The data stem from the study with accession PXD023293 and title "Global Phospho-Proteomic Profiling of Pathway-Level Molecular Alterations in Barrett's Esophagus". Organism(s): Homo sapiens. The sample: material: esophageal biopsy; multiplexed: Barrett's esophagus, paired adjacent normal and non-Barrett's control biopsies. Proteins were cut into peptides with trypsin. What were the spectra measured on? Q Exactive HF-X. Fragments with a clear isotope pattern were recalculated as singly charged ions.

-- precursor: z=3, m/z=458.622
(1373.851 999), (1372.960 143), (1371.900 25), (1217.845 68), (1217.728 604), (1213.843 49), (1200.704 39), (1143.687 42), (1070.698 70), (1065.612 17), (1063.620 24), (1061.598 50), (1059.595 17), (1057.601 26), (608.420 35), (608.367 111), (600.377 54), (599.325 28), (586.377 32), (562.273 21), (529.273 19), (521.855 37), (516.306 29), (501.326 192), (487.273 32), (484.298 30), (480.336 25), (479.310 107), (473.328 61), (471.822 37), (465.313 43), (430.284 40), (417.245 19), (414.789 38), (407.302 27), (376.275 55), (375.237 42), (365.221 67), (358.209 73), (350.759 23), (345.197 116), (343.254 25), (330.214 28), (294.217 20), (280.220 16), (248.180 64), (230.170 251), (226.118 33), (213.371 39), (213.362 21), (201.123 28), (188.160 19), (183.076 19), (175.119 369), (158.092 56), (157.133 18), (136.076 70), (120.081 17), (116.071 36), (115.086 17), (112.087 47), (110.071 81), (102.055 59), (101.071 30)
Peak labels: 101.071 -> Imm-Q; 102.055 -> Imm-E; 112.087 -> Imm-R-NH3; 158.092 -> y1-NH3; 175.119 -> y1; 230.170 -> tag ion; 343.254 -> b1; 414.789 -> b3++; 417.245 -> y3; 479.310 -> b4++; 516.306 -> y6++; 600.377 -> b6++; 1070.698 -> b5; 1373.851 -> precursor
Sequences that fit: {"[+229.1629]-LQK[+229.1629]EIER": "low, 40%", "[+229.1629]-LK[+229.1629]QEIER": "very low, 20%", "other": "low, 40%"}